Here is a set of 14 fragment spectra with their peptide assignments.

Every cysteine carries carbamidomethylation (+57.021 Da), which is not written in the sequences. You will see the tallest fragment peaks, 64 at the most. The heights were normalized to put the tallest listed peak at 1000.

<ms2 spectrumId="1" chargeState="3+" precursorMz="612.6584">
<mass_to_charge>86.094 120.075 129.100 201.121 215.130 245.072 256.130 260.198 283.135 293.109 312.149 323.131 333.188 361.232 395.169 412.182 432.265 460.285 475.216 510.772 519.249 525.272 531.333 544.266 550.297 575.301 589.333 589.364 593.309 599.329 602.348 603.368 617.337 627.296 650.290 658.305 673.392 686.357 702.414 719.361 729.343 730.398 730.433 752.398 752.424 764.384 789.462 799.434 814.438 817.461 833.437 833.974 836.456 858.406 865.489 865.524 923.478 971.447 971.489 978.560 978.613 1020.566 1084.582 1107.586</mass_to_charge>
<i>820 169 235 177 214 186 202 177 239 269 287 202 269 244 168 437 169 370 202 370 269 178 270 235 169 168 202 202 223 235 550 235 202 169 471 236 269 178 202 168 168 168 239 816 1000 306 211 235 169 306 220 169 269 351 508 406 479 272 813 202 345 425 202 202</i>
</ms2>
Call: FGIEPNAELIYEVTLK
Confidence: high, 90%
Peak annotations: 86.094 imm L/I; 260.198 y_2; 412.182 int EPNA; 525.272 int PNAEL; 589.364 y_5; 729.343 b_7; 752.424 y_6; 836.456 y_15-17^2+; 858.406 b_8; 865.489 y_7; 971.489 b_9; 1084.582 b_10

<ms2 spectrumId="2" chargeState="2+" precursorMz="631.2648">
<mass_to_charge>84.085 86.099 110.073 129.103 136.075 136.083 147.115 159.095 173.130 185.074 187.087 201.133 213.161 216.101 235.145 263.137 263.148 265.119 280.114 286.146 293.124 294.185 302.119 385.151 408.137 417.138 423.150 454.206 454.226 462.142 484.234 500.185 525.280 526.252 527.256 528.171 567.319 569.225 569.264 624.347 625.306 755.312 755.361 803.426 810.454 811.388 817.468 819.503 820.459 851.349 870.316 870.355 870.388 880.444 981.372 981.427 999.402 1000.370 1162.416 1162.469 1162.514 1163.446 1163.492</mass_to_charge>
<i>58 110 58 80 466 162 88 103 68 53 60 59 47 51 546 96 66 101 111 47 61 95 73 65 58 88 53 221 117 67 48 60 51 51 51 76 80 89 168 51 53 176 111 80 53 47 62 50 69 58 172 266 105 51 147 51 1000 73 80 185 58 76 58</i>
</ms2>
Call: VYEDWDCFK
Confidence: very high, 99%
Peak annotations: 129.103 y_1-18; 136.075 imm Y; 147.115 y_1; 159.095 imm W; 235.145 a_2; 263.137 b_2; 294.185 y_2; 302.119 int DW; 454.226 y_3; 870.355 y_6; 981.372 y_7-18; 999.402 y_7; 1162.469 y_8

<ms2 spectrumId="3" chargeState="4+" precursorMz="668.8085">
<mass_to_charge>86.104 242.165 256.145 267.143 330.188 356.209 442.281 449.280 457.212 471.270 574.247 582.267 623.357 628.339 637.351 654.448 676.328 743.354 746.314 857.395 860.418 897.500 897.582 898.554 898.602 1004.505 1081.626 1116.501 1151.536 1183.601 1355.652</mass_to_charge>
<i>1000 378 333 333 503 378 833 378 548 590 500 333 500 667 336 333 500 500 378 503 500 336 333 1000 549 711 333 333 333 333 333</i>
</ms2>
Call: (+42.01)-ASTGSQASDIDEIFGFFNDGEPPTK
Confidence: high, 90%
Peak annotations: 574.247 b_6; 628.339 y_6; 743.354 y_7; 857.395 y_8; 1151.536 y_10; 1355.652 y_12

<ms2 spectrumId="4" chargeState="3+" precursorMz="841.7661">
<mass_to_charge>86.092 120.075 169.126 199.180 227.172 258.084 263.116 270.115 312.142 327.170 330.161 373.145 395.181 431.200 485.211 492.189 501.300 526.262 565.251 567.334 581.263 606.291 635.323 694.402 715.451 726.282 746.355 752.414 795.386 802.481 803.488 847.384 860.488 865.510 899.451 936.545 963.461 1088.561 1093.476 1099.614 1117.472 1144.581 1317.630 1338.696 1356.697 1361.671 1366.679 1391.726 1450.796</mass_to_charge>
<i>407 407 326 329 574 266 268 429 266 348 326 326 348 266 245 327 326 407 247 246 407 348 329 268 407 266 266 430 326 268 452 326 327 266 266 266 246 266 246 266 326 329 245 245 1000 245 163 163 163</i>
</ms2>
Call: LLVPVDVDTNTPCYALLEVTYK
Confidence: high, 90%
Peak annotations: 199.180 a_2; 752.414 y_6; 865.510 y_7; 936.545 y_8; 1099.614 y_9; 1338.696 y_11-18; 1356.697 y_11

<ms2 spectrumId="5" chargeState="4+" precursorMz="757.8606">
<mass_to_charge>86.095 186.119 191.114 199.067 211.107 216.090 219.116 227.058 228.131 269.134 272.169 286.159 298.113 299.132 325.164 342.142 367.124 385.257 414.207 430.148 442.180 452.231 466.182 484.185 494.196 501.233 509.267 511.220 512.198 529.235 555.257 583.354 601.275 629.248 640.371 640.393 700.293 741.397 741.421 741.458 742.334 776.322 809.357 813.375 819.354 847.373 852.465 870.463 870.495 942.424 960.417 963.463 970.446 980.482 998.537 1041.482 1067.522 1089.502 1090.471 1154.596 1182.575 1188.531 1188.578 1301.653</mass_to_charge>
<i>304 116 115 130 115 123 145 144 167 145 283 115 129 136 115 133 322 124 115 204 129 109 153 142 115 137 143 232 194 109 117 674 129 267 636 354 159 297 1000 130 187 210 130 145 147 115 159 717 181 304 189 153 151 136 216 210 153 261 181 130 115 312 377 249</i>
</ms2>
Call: EDANVFASAMMHALEVLNSQETGPTLPR
Confidence: high, 90%
Peak annotations: 86.095 imm L/I; 272.169 y_2; 385.257 y_3; 501.233 a_5; 511.220 b_5-18; 512.198 b_5-17; 529.235 b_5; 583.354 y_5; 640.371 y_6; 741.421 y_7; 809.357 b_15^2+; 852.465 y_8-18; 870.463 y_8; 963.463 b_18-18^2+; 998.537 y_9; 1182.575 y_11-17

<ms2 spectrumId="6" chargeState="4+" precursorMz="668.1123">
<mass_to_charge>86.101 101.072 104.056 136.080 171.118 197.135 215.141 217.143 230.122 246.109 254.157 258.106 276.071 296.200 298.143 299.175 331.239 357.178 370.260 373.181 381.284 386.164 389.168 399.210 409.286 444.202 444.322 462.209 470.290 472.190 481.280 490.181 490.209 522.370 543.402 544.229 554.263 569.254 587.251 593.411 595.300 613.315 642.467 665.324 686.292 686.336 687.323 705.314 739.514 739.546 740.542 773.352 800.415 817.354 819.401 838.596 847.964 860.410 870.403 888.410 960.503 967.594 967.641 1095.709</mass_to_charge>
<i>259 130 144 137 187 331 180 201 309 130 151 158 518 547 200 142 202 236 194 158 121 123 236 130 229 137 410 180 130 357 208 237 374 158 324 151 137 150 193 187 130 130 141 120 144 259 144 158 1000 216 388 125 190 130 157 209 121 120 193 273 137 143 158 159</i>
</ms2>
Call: DCLTPVMAVNMLTQQEVPVVILAK
Confidence: high, 90%
Peak annotations: 101.072 imm Q; 104.056 imm M; 276.071 b_2; 296.200 int VPV; 331.239 y_3; 357.178 int QEV; 370.260 y_7^2+; 399.210 int PVMA; 409.286 int PVVI; 444.322 y_4; 472.190 b_4-18; 490.209 b_4; 522.370 int PVVIL; 569.254 b_5-18; 587.251 b_5; 593.411 int PVVILA; 642.467 y_6; 686.336 b_6; 739.514 y_7; 817.354 b_7; 838.596 y_8; 860.410 a_8; 870.403 b_8-18; 888.410 b_8; 967.641 y_9

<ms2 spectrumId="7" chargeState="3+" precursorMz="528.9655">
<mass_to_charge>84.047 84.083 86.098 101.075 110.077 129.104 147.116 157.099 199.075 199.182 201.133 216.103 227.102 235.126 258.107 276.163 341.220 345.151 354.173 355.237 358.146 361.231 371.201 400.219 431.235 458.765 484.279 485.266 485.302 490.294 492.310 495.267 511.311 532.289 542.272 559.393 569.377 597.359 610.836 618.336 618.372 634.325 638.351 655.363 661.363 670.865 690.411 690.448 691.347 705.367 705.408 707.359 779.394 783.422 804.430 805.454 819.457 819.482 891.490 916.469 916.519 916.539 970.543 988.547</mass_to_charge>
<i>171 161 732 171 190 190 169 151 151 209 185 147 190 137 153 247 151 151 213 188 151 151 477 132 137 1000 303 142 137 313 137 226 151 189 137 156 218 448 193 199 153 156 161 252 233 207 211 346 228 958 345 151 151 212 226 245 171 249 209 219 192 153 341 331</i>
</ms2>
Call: ILQELPSVSQETLK
Confidence: very high, 99%
Peak annotations: 84.083 imm K-17; 86.098 imm L/I; 129.104 y_1-18; 147.116 y_1; 199.182 a_2; 355.237 b_3; 484.279 b_4; 490.294 y_4; 597.359 b_5; 618.336 y_5; 670.865 y_12-18^2+; 705.367 y_6; 804.430 y_7; 891.490 y_8; 970.543 y_9-18; 988.547 y_9

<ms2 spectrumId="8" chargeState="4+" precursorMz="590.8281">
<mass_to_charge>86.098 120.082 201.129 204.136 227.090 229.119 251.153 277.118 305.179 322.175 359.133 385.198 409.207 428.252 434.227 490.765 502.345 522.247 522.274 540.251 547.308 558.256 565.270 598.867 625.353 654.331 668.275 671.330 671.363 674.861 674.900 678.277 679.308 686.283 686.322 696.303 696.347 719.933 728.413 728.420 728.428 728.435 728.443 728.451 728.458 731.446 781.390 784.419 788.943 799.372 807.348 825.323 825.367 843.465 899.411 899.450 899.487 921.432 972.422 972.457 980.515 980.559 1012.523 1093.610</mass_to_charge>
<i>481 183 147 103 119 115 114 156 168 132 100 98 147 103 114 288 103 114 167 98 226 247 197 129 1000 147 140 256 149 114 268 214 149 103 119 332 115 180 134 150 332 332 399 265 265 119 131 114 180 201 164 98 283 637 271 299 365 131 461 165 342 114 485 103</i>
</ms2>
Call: AKDQDILDLVGVLHDPETLLR
Confidence: very high, 99%
Peak annotations: 86.098 imm L/I; 490.765 y_8^2+; 502.345 y_4; 540.251 b_5-18; 547.308 y_9^2+; 558.256 b_5; 625.353 y_11^2+; 671.330 b_6; 728.428 y_6; 784.419 b_7; 788.943 y_14^2+; 843.465 y_7; 899.450 b_8; 980.515 y_8; 1012.523 b_9; 1093.610 y_9

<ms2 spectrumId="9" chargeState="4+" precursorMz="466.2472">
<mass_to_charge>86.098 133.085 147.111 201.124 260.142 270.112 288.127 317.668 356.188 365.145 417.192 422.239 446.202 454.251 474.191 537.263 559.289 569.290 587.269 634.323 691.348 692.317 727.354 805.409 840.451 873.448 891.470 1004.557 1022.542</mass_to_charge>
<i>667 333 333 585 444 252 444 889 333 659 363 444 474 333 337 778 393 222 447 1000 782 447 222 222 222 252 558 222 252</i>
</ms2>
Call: TWIEGLTGLSIGPDFQK
Confidence: high, 90%
Peak annotations: 86.098 imm L/I; 147.111 y_1; 201.124 int LS; 260.142 a_2; 270.112 int GPD; 317.668 y_5^2+; 422.239 y_3; 537.263 y_4; 634.323 y_5; 691.348 y_6; 873.448 y_8-18; 891.470 y_8; 1004.557 y_9

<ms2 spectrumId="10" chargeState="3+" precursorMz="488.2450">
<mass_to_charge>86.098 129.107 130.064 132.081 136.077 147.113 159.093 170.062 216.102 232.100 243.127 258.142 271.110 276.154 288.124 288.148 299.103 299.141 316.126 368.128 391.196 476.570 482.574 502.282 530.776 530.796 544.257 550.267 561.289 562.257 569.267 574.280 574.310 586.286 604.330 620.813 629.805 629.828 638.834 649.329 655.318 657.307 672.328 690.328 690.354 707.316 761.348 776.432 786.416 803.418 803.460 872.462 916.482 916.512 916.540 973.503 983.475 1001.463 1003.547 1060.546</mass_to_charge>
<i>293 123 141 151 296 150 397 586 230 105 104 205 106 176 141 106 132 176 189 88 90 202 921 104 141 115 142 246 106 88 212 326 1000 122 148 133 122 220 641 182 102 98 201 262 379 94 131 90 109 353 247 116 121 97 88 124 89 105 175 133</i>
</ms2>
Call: WESGSLLEREEK
Confidence: very high, 99%
Peak annotations: 86.098 imm L/I; 147.113 y_1; 159.093 imm W; 258.142 y_2-18; 276.154 y_2; 316.126 b_2; 482.574 p-17^3+; 502.282 y_8^2+; 530.776 y_9^2+; 561.289 y_4; 574.310 y_10^2+; 629.828 y_11-18^2+; 638.834 y_11^2+; 672.328 y_5-18; 690.354 y_5; 803.418 y_6; 916.512 y_7; 1003.547 y_8; 1060.546 y_9

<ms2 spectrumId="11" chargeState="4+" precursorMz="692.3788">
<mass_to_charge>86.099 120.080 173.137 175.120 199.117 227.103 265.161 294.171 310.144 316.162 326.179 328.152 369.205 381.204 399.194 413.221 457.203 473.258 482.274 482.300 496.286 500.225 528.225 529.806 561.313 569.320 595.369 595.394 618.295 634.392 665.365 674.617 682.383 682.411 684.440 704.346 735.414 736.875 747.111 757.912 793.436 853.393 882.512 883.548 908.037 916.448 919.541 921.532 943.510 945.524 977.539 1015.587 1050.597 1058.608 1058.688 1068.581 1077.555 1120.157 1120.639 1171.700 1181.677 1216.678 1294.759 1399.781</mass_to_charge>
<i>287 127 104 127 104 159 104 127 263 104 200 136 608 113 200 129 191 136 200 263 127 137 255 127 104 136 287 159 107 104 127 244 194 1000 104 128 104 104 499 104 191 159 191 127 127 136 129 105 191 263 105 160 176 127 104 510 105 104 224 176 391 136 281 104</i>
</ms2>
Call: APETEPIDVAAHLQLLGESLSLIGHR
Confidence: high, 90%
Peak annotations: 86.099 imm L/I; 175.120 y_1; 294.171 y_2-18; 328.152 int PET; 369.205 y_3; 399.194 b_4; 528.225 b_5; 595.369 y_5; 665.365 y_6-17; 674.617 y_25^4+; 682.411 y_6; 736.875 b_14^2+; 853.393 b_8; 882.512 y_8; 1068.581 y_10; 1077.555 b_21-18^2+; 1181.677 y_11; 1294.759 y_12

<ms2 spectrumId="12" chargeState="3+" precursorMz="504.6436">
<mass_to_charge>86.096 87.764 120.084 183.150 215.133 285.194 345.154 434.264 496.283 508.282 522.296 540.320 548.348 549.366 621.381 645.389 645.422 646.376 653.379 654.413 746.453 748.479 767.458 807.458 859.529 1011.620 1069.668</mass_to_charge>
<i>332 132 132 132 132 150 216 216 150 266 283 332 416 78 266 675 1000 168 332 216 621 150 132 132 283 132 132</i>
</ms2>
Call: IAGALGGLLTPLFLR
Confidence: high, 90%
Peak annotations: 86.096 imm L/I; 120.084 imm F; 522.296 b_7-18; 540.320 b_7; 548.348 y_4; 746.453 y_6; 748.479 b_9-18; 859.529 y_7; 1011.620 y_9-18

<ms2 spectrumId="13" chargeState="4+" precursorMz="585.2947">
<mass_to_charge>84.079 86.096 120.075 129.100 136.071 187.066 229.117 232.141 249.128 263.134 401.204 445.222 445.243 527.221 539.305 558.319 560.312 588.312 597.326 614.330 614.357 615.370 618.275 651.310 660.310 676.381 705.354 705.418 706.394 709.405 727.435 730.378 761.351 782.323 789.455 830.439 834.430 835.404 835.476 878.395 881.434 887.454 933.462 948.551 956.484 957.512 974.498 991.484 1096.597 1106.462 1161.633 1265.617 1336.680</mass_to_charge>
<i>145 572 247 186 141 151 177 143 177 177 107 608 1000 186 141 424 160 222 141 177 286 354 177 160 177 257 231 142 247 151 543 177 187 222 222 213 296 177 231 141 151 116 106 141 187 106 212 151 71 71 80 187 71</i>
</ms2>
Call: KLDSLGLCSVSCALEFIPNSK
Confidence: high, 90%
Peak annotations: 86.096 imm L/I; 129.100 y_1-18; 445.243 y_4; 558.319 y_5; 597.326 b_6-17; 614.357 b_6; 727.435 b_7; 834.430 y_7; 887.454 b_8; 956.484 b_9-18; 974.498 b_9; 991.484 y_18^2+; 1265.617 y_11

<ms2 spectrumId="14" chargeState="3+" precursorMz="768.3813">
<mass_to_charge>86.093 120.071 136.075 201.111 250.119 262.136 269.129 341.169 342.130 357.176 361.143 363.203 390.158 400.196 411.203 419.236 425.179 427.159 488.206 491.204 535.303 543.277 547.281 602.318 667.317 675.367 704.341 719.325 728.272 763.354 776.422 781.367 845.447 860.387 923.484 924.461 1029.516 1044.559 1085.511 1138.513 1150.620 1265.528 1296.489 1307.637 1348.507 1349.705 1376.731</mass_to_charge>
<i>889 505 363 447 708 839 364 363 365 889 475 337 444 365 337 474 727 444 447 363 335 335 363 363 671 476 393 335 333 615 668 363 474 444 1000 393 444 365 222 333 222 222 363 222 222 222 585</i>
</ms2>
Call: LENYFIPEFNLFSSNLIDK
Confidence: high, 90%
Peak annotations: 136.075 imm Y; 262.136 y_2; 357.176 b_3; 667.317 b_5; 763.354 b_6-17; 776.422 y_7; 923.484 y_8; 1150.620 y_10

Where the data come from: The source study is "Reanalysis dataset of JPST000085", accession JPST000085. Sample organism: Homo sapiens. Deep single-shot proteome profiling of a human induced pluripotent stem cell line using a two-meter monolithic silica C18 capillary column without prefractionation. There are no experimental groups; runs appear to be repeated analyses of three samples. Proteolytic enzyme: trypsin. MS used: TripleTOF 5600.